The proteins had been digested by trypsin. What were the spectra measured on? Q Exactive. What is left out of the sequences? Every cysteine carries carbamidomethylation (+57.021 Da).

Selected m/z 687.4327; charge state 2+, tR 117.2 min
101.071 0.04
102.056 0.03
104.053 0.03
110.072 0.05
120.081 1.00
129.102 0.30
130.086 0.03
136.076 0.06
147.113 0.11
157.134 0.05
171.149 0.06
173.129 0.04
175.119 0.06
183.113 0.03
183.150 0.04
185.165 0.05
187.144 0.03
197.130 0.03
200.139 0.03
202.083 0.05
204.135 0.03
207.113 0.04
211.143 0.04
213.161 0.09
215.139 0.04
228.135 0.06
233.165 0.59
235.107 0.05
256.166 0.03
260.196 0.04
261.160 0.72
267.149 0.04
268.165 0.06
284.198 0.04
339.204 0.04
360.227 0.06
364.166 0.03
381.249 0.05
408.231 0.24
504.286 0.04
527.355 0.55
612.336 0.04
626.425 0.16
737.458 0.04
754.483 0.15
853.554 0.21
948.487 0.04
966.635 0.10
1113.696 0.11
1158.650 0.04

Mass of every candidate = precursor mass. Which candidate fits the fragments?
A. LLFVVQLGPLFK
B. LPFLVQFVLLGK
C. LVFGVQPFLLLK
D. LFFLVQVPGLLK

Candidate D.

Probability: 99%
Labelled peaks: 101.071 [Q immonium] | 120.081 [F immonium] | 129.102 [y1-H2O] | 130.086 [y1-NH3] | 147.113 [y1] | 185.165 [internal LV-CO] | 197.130 [internal VP] | 200.139 [internal VQ-CO] | 213.161 [internal LV] | 228.135 [internal VQ] | 233.165 [a2] | 260.196 [y2] | 261.160 [b2] | 268.165 [internal PGL] | 284.198 [internal GLL] | 360.227 [internal FLV] | 381.249 [internal PGLL] | 408.231 [b3] | 527.355 [y5] | 626.425 [y6] | 737.458 [y7-NH3] | 754.483 [y7] | 853.554 [y8] | 966.635 [y9] | 1113.696 [y10]